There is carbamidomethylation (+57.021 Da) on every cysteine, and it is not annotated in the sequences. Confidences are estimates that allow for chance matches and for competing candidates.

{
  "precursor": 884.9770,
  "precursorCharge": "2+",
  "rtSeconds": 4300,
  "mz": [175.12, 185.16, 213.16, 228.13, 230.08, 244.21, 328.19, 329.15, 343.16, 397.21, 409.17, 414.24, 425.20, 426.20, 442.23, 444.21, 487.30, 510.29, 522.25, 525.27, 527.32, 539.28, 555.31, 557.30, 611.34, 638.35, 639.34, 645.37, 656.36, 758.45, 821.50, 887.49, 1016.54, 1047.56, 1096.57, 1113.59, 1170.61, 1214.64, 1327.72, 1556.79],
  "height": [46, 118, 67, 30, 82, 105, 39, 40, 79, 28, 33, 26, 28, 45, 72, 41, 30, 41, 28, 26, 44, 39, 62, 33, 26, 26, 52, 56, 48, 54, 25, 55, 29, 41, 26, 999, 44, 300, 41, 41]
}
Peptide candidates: {"LVDNLTPEELSAAIQR": "99%"}
Mods: none
Molecular formula: C76H129N21O27
Calculated mass: 1767.9367 Da
Cleavages seen: 11 of 15
Taxon: Entamoeba histolytica
Measured neutral mass: 1767.939 Da
Peak assignments:
175.12 → y1
185.16 → a2
213.16 → b2
228.13 → NL internal
230.08 → DN internal
328.19 → b3
329.15 → VDN internal
343.16 → DNL internal
414.24 → a4
425.20 → b4-NH3
442.23 → b4
444.21 → DNLT internal
487.30 → y4
527.32 → a5
555.31 → b5
557.30 → y10 2+
638.35 → b6-H2O
639.34 → b6-NH3
645.37 → y6
656.36 → b6
758.45 → y7
887.49 → y8
1016.54 → y9
1096.57 → y10-NH3
1113.59 → y10
1214.64 → y11
1327.72 → y12
1556.79 → y14

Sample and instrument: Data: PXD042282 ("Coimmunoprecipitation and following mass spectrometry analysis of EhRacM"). Taxon: Entamoeba histolytica HM-1:IMSS. Experimental condition: strain: HM-1:IMSS; material: trophozoites; genotype: HA-EhRacM overexpression; treatment: DSP crosslinking; medium: BIS medium; extract: anti-HA co-immunoprecipitation eluate. The proteins had been digested by trypsin. The measurements were made on Orbitrap Fusion Lumos.